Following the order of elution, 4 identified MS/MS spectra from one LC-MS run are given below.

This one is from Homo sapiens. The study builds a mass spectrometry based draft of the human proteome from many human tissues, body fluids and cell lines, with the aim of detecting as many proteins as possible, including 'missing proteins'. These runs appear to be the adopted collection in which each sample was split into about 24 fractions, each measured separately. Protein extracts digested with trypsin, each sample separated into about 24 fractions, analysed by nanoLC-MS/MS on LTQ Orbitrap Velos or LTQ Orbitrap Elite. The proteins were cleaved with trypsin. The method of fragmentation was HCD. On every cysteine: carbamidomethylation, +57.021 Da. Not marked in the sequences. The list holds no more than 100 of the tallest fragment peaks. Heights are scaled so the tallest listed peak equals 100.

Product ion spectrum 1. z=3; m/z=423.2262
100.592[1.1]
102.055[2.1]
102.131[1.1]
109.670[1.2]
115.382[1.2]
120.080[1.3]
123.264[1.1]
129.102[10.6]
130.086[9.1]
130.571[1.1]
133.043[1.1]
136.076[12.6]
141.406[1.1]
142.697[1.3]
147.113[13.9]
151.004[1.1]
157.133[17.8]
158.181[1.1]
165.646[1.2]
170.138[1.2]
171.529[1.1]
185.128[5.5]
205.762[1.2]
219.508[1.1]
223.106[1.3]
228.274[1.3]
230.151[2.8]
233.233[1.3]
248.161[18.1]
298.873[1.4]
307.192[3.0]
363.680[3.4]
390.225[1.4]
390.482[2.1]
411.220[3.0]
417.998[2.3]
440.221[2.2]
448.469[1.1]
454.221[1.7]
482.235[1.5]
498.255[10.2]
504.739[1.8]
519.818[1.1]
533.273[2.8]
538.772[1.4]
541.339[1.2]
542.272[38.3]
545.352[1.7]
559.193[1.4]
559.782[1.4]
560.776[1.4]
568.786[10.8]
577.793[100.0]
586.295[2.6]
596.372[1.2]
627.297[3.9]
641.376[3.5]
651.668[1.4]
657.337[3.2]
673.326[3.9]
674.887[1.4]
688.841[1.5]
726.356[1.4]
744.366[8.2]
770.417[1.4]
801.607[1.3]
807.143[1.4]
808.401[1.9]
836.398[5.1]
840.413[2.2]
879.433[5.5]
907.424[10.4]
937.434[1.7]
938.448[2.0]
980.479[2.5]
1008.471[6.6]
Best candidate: LASRNVESYTK (99%)
PTMs: none; Protein match: Dolichyl-diphosphooligosaccharide--protein glycosyltransferase subunit 1 (RPN1, P04843); Location: 177-187
Identified fragments:
  102.055 Imm-E
  129.102 y(1)-H2O
  130.086 y(1)-NH3
  136.076 Imm-Y
  147.113 y(1)
  157.133 a(2)
  185.128 b(2)
  230.151 y(2)-H2O
  248.161 y(2)
  363.680 y(6) 2+
  411.220 y(3)
  498.255 y(4)
  533.273 y(9)-H2O 2+
  542.272 y(9) 2+
  568.786 y(10)-H2O 2+
  577.793 y(10) 2+
  627.297 y(5)
  641.376 b(6)
  726.356 y(6)
  770.417 b(7)
  840.413 y(7)

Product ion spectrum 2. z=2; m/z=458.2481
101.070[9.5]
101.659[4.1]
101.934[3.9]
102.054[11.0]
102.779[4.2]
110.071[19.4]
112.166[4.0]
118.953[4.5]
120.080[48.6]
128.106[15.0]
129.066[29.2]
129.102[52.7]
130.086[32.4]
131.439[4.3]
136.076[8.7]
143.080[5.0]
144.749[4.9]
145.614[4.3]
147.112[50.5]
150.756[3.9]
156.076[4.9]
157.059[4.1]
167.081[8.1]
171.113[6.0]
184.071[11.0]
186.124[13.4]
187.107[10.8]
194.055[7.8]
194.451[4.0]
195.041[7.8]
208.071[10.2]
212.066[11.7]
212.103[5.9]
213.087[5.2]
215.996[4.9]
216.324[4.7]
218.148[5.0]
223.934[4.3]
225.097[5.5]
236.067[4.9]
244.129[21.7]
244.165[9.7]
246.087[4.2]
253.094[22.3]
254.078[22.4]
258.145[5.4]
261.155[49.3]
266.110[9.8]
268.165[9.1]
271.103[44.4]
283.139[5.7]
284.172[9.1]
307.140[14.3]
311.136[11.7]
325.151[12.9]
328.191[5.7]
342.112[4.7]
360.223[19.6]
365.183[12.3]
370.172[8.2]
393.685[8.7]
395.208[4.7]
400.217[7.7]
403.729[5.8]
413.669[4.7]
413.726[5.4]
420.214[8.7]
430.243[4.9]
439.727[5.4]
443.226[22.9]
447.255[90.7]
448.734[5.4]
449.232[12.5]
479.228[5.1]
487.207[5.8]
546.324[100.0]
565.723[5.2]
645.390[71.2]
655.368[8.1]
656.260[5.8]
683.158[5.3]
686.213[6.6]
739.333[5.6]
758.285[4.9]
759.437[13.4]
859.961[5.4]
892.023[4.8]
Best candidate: [Acetyl]-NNVVSVNK (99%)
PTMs: acetylation on the N-terminus; Protein match: Transforming growth factor-beta-induced protein ig-h3 (TGFBI, Q15582); Location: 603-610
Identified fragments:
  129.066 a(1)
  129.102 y(1)-H2O
  130.086 y(1)-NH3
  147.112 y(1)
  157.059 b(1)
  187.107 internal-VS
  244.129 y(2)-NH3
  253.094 b(2)-H2O
  254.078 b(2)-NH3
  261.155 y(2)
  271.103 b(2)
  360.223 y(3)
  370.172 b(3)
  400.217 internal-NVVS
  447.255 y(4)
  546.324 y(5)
  645.390 y(6)
  759.437 y(7)

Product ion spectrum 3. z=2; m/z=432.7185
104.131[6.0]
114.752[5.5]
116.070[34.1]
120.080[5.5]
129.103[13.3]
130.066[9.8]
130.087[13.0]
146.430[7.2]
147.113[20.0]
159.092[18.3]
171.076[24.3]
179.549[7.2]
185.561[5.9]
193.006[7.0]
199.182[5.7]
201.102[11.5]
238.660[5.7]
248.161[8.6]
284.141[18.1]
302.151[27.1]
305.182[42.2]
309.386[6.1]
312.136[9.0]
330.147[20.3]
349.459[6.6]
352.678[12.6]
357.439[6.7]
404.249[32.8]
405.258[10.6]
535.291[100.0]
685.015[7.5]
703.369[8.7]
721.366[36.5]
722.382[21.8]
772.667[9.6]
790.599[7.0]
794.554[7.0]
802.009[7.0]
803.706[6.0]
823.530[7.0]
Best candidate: [Acetyl]-TWMVGTK (99%)
PTMs: acetylation on the N-terminus; Protein match: EH domain-containing protein 2 (EHD2, Q9NZN4); Location: 474-480
Identified fragments:
  116.070 a(1)
  129.103 y(1)-H2O
  130.087 y(1)-NH3
  147.113 y(1)
  159.092 Imm-W
  248.161 y(2)
  302.151 a(2)
  305.182 y(3)
  312.136 b(2)-H2O
  330.147 b(2)
  352.678 y(6)-NH3 2+
  404.249 y(4)
  535.291 y(5)
  703.369 y(6)-H2O
  721.366 y(6)

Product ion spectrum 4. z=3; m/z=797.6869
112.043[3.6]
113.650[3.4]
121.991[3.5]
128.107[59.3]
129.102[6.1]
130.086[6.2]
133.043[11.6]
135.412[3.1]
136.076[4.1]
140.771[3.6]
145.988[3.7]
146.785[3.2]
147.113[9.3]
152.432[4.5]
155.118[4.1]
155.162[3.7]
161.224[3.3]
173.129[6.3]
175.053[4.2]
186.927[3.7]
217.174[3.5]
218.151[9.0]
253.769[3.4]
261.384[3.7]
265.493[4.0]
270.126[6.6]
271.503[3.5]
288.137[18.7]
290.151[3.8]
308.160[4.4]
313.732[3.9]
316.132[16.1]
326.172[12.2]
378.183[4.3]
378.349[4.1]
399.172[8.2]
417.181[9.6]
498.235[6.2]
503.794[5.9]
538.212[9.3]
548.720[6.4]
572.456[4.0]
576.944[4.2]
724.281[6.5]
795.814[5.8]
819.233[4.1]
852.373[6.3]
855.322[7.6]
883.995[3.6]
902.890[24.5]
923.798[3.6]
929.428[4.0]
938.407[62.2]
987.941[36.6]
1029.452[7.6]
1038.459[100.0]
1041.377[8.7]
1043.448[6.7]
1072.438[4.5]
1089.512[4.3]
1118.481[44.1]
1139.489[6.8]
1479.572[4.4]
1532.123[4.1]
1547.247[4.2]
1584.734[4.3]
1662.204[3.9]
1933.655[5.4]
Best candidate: [Acetyl]-LCTVATLRETYGEMADCCAK (99%)
PTMs: acetylation on the N-terminus; Protein match: Albumin (ALB, P02768); Location: 98-117
Identified fragments:
  128.107 a(1)
  129.102 y(1)-H2O
  130.086 y(1)-NH3
  133.043 Imm-C(cam)
  136.076 Imm-Y
  147.113 y(1)
  218.151 y(2)
  288.137 a(2)
  316.132 b(2)
  378.183 y(3)
  399.172 b(3)-H2O
  417.181 b(3)
  498.235 b(4)-H2O
  538.212 y(4)
  724.281 y(6)
  795.814 y(13) 2+
  852.373 y(14) 2+
  855.322 y(7)
  902.890 y(15) 2+
  938.407 y(16) 2+
  987.941 y(17) 2+
  1029.452 y(18)-H2O 2+
  1038.459 y(18) 2+
  1041.377 y(9)
  1118.481 y(19) 2+